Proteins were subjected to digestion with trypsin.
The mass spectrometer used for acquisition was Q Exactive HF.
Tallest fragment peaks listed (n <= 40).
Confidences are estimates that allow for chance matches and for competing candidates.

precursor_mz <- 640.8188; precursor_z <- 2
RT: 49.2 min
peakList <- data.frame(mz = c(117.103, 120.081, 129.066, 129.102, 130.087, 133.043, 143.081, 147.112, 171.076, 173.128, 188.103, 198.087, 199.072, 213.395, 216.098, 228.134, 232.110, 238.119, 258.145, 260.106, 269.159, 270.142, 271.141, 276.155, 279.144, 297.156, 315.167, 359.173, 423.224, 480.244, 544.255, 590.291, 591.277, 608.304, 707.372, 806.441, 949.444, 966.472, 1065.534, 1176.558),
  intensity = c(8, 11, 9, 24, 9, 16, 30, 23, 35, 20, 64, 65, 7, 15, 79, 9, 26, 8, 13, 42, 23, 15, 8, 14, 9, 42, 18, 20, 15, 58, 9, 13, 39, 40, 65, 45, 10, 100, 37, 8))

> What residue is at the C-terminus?
It is lysine (K).

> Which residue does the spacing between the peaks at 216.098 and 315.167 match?
A difference of 99.069 is observed; it matches valine (V), residue mass 99.068.

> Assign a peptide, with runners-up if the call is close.
1. NTVC[+57.0215]VVQGFEK, 99%

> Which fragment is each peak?
120.08: immonium F
129.10: y(1)-H2O
130.09: y(1)-NH3
133.04: immonium C(cam)
147.11: y(1)
188.10: a(2)
198.09: b(2)-H2O
199.07: b(2)-NH3
216.10: b(2)
228.13: int VQ
232.11: int VC[+57.0215]-CO
258.15: y(2)-H2O
260.11: int VC[+57.0215]
276.16: y(2)
297.16: b(3)-H2O
315.17: b(3)
359.17: int VC[+57.0215]V
423.22: y(3)
480.24: y(4)
590.29: y(5)-H2O
591.28: y(5)-NH3
608.30: y(5)
707.37: y(6)
806.44: y(7)
949.44: y(8)-NH3
966.47: y(8)
1065.53: y(9)